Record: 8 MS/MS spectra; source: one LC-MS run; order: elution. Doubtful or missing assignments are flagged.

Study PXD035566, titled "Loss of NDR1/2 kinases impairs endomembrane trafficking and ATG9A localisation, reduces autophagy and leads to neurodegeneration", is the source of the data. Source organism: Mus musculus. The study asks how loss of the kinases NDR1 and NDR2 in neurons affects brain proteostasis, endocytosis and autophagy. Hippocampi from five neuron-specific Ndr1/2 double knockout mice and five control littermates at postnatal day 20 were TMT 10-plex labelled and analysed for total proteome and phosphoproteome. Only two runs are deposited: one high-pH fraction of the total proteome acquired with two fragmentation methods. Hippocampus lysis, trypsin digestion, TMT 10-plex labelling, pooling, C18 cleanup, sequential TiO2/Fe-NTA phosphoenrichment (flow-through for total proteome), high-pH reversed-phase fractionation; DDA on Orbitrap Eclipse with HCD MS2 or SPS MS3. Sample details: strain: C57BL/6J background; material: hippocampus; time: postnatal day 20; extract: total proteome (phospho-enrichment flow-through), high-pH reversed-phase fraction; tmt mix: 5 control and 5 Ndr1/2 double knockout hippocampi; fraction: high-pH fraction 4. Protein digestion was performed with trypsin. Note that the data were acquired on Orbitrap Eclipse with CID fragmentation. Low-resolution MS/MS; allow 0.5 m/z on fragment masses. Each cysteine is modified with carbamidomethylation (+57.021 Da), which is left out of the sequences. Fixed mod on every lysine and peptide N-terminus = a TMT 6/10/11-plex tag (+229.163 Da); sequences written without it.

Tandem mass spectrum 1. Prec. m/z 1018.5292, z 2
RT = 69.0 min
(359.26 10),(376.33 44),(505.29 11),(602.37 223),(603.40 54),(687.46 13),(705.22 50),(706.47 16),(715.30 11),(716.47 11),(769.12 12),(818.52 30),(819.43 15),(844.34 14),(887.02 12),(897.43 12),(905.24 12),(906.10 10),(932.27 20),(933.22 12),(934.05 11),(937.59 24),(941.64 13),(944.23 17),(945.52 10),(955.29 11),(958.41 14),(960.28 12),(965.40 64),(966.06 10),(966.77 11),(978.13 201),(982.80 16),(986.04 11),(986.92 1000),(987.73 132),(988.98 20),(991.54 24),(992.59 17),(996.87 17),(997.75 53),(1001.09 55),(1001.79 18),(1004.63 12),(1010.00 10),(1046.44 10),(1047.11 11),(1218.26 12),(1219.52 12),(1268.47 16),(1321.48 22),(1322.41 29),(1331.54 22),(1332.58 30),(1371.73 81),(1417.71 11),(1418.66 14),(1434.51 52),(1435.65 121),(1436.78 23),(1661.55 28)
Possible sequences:
#1 EQW(+31.99)LNNM(+15.99)QIPEK, probability 40%
Annotated peaks:
mz,ion
602.37,y3
603.40,y3 M+1
1434.51,b9
705.22,b3
376.33,y1
818.52,b4
1321.48,b8
1331.54,y9
932.27,b5
819.43,b4 M+1
933.22,b5 M+1

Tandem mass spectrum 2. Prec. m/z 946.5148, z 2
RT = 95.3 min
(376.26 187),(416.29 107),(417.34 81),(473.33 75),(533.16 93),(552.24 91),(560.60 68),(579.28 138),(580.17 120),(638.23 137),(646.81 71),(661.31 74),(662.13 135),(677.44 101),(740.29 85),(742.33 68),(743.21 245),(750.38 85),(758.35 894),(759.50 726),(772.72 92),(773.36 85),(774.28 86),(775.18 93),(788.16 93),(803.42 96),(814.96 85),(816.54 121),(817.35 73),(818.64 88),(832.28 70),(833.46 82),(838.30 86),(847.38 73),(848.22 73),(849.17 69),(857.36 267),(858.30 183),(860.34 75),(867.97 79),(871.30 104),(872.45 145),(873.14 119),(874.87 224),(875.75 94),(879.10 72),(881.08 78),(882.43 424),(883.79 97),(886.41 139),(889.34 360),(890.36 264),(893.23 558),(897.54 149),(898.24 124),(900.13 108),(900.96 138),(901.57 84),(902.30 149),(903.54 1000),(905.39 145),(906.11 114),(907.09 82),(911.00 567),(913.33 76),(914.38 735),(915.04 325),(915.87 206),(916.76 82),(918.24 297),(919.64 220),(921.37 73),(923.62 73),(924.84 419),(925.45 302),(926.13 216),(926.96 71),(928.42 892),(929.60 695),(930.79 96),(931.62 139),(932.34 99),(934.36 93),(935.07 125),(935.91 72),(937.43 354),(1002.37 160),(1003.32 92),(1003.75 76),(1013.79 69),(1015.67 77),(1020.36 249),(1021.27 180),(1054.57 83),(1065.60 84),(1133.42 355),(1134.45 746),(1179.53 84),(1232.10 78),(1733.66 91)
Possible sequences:
#1 ESSLQDMLPPSTK selected as M+1, probability 80%
Annotated peaks:
mz,ion
758.35,y5
889.34,b6
1133.42,b8
890.36,b6 M+1
1020.36,b7
376.26,y1
1021.27,b7 M+1
1002.37,y7 or b7-18
872.45,b6-17
871.30,b6-18 or y6
533.16,b3
774.28,b5
740.29,y5-18
661.31,y4

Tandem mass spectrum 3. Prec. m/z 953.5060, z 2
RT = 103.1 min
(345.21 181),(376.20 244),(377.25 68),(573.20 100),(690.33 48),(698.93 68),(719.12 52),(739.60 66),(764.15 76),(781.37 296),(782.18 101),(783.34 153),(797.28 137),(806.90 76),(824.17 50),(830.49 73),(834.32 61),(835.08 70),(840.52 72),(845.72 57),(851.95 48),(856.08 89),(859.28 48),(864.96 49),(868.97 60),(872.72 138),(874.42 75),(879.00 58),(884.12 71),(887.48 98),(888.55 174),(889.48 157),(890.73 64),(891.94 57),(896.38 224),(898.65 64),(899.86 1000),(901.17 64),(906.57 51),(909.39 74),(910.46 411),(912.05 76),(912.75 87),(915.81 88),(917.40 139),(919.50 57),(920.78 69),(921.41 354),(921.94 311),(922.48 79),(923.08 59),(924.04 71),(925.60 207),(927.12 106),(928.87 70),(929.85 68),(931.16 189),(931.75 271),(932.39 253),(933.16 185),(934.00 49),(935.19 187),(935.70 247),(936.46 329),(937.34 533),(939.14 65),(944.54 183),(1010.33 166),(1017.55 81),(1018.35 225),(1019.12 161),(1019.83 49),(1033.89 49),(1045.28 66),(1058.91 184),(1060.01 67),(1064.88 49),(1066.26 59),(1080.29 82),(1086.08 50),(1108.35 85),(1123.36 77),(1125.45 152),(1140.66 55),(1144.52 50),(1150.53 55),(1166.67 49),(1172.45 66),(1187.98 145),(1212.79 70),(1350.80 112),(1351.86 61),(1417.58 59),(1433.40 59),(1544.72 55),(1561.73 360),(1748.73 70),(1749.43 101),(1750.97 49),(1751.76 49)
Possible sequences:
#1 DPNNLLNDW(+3.99)SQK, probability 90%
Chemical formula: C77[13C]8H134N20[15N]2O27; Backbone bonds with an ion: 5 of 11; Protein: 26S proteasome non-ATPase regulatory subunit 12 (Psmd12, Q9D8W5); Protein's organism: Mus musculus
Annotated peaks:
mz,ion
1561.73,y11
781.37,y4
376.20,y1
896.38,y5 or b6
944.54,p-18(2+)
345.21,b1
1010.33,y6 or b7
783.34,b5
1125.45,b8
1350.80,y9
782.18,y4 M+1
573.20,y3-18
377.25,y1 M+1
1351.86,y9 M+1
1544.72,y11-17

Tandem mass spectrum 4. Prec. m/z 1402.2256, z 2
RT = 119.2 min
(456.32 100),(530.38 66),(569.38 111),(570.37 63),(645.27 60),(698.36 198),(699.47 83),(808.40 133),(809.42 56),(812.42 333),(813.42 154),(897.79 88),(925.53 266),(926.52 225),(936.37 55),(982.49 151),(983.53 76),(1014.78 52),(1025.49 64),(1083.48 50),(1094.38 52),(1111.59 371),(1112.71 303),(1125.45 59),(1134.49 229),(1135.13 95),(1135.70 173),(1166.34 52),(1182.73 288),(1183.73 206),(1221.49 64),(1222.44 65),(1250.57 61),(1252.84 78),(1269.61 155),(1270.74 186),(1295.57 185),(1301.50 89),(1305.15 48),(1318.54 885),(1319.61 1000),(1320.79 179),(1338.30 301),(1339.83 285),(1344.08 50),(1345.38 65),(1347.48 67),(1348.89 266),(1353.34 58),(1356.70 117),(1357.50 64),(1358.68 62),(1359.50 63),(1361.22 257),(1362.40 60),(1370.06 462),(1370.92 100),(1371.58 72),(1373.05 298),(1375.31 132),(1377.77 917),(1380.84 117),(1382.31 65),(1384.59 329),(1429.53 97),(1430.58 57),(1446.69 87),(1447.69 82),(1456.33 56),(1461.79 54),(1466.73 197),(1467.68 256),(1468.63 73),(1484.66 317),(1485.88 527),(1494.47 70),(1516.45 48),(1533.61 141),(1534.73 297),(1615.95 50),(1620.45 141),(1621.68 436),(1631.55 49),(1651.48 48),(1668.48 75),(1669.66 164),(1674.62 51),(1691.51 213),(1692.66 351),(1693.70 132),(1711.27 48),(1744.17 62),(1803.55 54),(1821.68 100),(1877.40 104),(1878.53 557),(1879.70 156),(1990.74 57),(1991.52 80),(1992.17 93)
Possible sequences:
#1 ILLENLGEASSQPSPTQYAQEAAR selected as M+1, probability 75%
#2 ILLENLGEASSQ(+0.98)PSPTQYAQEAAR, probability 20%
The 1 Da shift has two readings: isotope or deamidation.
Protein: Intermembrane lipid transfer protein VPS13C (Vps13c, Q8BX70); Protein's organism: Mus musculus
Annotated peaks for the leading candidate:
mz,ion
1318.54,y12
1111.59,b8
812.42,b5
1484.66,b12
1112.71,b8 M+1
1182.73,b9
925.53,b6
1467.68,b12-17
1134.49,y10
1183.73,b9 M+1
698.36,b4
1466.73,b12-18
1269.61,b10
813.42,b5 M+1
982.49,b7
1533.61,y14
808.40,y7
1356.70,b11
569.38,b3
456.32,b2
1429.53,y13-17
1301.50,y12-17
1446.69,y13
699.47,b4 M+1
1447.69,y13 M+1
983.53,b7 M+1
1468.63,b12-17 M+1
1221.49,y11
645.27,y6
1990.74,y19
1430.58,y13-17 M+1
809.42,y7 M+1
936.37,y8
1674.62,y16-17

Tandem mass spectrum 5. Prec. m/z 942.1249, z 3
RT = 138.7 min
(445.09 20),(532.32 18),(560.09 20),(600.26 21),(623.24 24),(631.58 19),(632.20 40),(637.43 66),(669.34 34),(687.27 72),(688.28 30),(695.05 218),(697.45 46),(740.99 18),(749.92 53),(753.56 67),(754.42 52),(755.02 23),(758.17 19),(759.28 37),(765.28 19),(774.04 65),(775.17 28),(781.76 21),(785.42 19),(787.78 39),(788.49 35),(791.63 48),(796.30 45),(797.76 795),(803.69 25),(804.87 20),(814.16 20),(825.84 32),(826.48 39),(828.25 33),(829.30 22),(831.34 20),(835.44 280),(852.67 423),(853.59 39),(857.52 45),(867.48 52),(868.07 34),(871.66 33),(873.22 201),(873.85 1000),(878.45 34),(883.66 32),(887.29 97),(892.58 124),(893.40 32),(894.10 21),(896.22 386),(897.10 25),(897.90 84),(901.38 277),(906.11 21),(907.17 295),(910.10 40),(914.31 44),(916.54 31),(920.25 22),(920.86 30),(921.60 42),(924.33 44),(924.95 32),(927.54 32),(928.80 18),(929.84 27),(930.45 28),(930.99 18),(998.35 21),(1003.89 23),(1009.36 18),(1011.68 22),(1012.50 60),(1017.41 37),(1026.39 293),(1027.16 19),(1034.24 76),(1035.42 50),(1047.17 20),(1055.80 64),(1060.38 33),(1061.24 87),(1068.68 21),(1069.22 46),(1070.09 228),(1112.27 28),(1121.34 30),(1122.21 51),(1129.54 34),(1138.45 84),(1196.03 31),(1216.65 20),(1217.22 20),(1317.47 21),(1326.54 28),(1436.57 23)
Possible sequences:
#1 SQLEAVFLRDWESPYSHDLDTS, probability 99%
Chemical formula: C123[13C]4H187N30[15N]O42; Backbone bonds with an ion: 9 of 21; Protein: 5'-3' exonuclease PLD3 (Pld3, O35405); Protein's organism: Mus musculus; Specificity: one end was not made by the enzyme
Annotated peaks:
mz,ion
873.85,b20(3+)
797.76,b18(3+)
852.67,b12(2+)
896.22,b13(2+)
907.17,b21(3+)
1026.39,b15(2+)
835.44,b19(3+)
695.05,b10(2+)
887.29,b13-17(2+) or b13-18(2+)
1061.24,b16-17(2+) or y18-17(2+)
1138.45,b17(2+)
1121.34,y10
1436.57,y12

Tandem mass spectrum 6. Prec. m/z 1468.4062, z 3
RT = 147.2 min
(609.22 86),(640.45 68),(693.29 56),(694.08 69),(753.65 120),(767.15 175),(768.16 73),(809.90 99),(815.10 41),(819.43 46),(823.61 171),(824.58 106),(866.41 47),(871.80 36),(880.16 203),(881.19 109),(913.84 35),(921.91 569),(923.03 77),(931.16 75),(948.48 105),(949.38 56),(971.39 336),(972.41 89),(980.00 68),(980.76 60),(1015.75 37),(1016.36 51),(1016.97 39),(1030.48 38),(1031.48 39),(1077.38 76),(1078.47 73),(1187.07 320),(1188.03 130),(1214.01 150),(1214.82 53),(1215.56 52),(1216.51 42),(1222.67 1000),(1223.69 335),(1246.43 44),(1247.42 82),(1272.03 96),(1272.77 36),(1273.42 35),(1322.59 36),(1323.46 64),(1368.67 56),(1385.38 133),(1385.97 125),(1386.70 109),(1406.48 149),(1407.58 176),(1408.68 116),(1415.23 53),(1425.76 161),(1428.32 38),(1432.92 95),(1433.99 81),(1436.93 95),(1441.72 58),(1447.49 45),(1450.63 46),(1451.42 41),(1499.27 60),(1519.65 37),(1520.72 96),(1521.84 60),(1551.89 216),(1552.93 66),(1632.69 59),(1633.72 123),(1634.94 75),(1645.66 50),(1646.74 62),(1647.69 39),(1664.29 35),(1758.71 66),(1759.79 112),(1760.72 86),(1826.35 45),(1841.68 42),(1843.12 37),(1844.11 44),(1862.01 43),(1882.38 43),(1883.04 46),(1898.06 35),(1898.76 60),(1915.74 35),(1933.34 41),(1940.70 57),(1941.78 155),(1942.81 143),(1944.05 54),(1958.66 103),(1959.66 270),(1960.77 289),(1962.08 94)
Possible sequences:
#1 YSEPLEEHGNFLITVPGGSDGPSGVLICSEN(+0.98)YITYK selected as M+1, probability 45%
#2 YSEPLEEHGNFLITVPGGSDGPSGVLICSENYITYK selected as M+2, probability 40%
The 1 Da shift has two readings: isotope or deamidation.
Protein: Splicing factor 3B subunit 3 (Sf3b3, Q921M3); Protein's organism: Mus musculus
Annotated peaks for the leading candidate:
mz,ion
1222.67,y21(2+)
1187.07,b20(2+)
880.16,b13(2+)
1407.58,y9
767.15,b11(2+)
823.61,b12(2+)
1941.78,b15-17
1214.01,y21-17(2+) or y21-18(2+)
1942.81,b15-17 M+1
1385.38,b25(2+) or b10
1633.72,y11
753.65,y4
1408.68,y9 M+1
948.48,b6
1520.72,y10
1272.03,y22(2+)
1432.92,b26-18(2+)
1962.08,y34(2+)
609.22,b3
1247.42,y8
1077.38,b7
640.45,y3
980.00,b15(2+)
1758.71,b13
1646.74,b12 M+1
1521.84,y10 M+1
1441.72,b26(2+)
693.29,b10(2+)
949.38,b6 M+1
1645.66,b12
819.43,b5
1031.48,y6
1322.59,y23(2+)

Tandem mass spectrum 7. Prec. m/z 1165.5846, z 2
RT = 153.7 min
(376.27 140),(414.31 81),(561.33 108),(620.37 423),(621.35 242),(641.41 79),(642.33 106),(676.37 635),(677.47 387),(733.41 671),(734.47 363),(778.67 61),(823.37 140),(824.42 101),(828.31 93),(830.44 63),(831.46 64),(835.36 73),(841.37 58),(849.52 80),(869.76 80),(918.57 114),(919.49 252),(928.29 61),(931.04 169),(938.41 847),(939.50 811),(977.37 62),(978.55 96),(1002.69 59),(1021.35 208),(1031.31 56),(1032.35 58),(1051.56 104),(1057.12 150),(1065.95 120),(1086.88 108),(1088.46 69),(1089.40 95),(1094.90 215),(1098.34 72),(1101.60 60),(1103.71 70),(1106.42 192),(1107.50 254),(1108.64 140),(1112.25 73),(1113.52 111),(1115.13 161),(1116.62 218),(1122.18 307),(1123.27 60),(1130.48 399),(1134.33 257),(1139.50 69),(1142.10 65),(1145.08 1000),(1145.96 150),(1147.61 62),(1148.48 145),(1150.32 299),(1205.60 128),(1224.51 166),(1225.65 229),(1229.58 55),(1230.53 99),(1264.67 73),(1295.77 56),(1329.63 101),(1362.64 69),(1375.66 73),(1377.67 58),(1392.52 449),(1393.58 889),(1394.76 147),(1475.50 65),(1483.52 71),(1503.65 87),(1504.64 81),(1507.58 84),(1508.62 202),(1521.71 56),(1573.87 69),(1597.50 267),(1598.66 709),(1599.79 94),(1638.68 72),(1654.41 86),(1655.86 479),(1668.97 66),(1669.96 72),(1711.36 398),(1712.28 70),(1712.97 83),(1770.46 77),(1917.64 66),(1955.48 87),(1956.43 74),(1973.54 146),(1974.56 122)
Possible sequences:
#1 ALFDFN(+0.98)GNDEEDLPFK, probability 98%
Chemical formula: C101[13C]8H158N20[15N]2O34; Backbone bonds with an ion: 9 of 15; Protein: Adapter molecule crk (Crk, Q64010); Protein's organism: Mus musculus
Annotated peaks:
mz,ion
938.41,b6
733.41,y4
676.37,b4
1392.52,y10
620.37,y3
734.47,y4 M+1
1597.50,b12
1106.42,y7
1224.51,b9
376.27,y1
823.37,b5
561.33,b3
978.55,b7-17
828.31,y12(2+)
1507.58,y11
414.31,b2
1375.66,y10-17
1088.46,y7-18
831.46,y5-17
830.44,y5-18

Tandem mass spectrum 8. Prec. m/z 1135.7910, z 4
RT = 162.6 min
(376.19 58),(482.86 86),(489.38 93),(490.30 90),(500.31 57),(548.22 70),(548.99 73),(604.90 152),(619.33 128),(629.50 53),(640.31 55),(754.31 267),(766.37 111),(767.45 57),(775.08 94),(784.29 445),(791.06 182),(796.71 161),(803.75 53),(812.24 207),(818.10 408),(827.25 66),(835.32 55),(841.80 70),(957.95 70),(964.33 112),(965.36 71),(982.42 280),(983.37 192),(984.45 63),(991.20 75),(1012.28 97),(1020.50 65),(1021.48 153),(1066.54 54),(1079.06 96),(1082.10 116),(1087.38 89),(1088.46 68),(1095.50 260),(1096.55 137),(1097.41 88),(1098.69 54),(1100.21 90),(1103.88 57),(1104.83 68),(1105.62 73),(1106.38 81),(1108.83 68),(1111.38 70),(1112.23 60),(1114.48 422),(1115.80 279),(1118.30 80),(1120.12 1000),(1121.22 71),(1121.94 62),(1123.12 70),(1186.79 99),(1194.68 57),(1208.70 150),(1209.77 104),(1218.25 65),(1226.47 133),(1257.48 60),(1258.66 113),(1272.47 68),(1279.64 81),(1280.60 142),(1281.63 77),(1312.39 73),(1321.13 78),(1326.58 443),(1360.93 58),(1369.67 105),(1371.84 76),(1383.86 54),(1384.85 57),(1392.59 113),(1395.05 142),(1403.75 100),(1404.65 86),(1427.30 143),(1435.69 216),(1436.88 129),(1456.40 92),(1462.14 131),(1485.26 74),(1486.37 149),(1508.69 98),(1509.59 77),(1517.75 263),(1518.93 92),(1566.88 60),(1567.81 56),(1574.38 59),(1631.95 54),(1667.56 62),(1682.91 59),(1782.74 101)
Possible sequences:
#1 EFIFSELLANLYSCGDQNTLM(+15.99)EESAEQAQRRDEMLR selected as M+1, probability 45%
#2 EFIFSELLANLYSCGDQNTLMEESAEQAQRRDEM(+15.99)LR selected as M+1, probability 30%
#3 EFIFSELLANLYSCGDQN(+0.98)TLMEESAEQAQRRDEM(+15.99)LR, probability 10%
Protein: Dynamin-1 (Dnm1, P39053); Protein's organism: Mus musculus
Annotated peaks for the leading candidate:
mz,ion
818.10,y20(3+)
982.42,b6
1095.50,b7
1435.69,y24(2+)
983.37,b6 M+1
604.90,b8(2+)
1208.70,b8
1096.55,b7 M+1
1226.47,y20(2+)
619.33,b3
1258.66,y32(3+)
1392.59,y23(2+)
964.33,b6-18
766.37,b4
1209.77,b8 M+1
1782.74,b29(2+)
1186.79,y30(3+)
775.08,y19(3+)
1279.64,b9
965.36,b6-18 M+1
548.22,y4
767.45,b4 M+1